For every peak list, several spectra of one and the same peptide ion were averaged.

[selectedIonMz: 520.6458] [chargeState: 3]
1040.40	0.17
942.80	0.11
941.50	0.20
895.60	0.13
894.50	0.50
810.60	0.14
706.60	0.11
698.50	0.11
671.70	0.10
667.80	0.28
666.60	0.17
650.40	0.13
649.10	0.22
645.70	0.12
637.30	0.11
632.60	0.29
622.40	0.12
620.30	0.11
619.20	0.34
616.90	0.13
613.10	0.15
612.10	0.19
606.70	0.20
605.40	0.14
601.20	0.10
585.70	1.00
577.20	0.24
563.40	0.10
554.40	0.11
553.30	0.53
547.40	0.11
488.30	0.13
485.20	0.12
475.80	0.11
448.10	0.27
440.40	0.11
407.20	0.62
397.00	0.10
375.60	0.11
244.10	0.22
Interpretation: ILLNVISGMVIYPK
Chance of being right: 0.99
PTMs: none; Formula: C74H126N16O18S; Monoisotopic mass: 1558.9157 Da; Source protein: Adenylosuccinate lyase (ade8, O60105); Species: Schizosaccharomyces pombe; Residues the ladder does not order: L3-V5, S7-G8, P13-K14
Assigned peaks: 244.10 is y2, 397.00 is b8-H2O++, 407.20 is y3, 448.10 is y8++, 553.30 is b5, 554.40 is b5 isotope, 577.20 is b11++, 619.20 is y5, 620.30 is y5 isotope, 666.60 is b6, 667.80 is y12++, 698.50 is b13-H2O++, 810.60 is b8, 894.50 is y8, 895.60 is y8 isotope, 941.50 is b9, 1040.40 is b10

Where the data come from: The sample originates from Schizosaccharomyces pombe. Fragmentation by CID. Expect fragment mass errors of up to 0.5 m/z.